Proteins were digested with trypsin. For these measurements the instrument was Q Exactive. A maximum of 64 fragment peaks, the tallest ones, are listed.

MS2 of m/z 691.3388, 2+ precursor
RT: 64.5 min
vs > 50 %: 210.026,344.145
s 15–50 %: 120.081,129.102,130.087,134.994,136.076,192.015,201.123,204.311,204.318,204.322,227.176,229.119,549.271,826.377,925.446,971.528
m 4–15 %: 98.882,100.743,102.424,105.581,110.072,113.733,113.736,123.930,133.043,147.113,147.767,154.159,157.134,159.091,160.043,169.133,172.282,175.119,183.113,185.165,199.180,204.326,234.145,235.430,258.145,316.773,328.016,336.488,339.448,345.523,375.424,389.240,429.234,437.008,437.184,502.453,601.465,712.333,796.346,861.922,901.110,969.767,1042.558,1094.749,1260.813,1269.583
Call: LDDIVNYC[Carbamidomethyl]LEK
Reliability: high
Modified residues: carbamidomethylation on C8; Precursor mass error: +2.6 ppm; Cleavages seen: 8 of 10; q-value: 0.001; Measured neutral mass: 1380.663 Da
Fragment annotation: 344.145 [b3+]; 925.446 [y7+]; 201.123 [a2+]; 229.119 [b2+]; 136.076 [Imm-Y]; 826.377 [y6+]; 129.102 [y1-H2O+]; 549.271 [y4+]; 130.087 [y1-NH3+]; 147.113 [y1+]; 712.333 [y5+]; 133.043 [Imm-C(cam)]; 258.145 [y2-H2O+]; 389.240 [y3+]; 437.184 [int(YC[Carbamidomethyl]L)]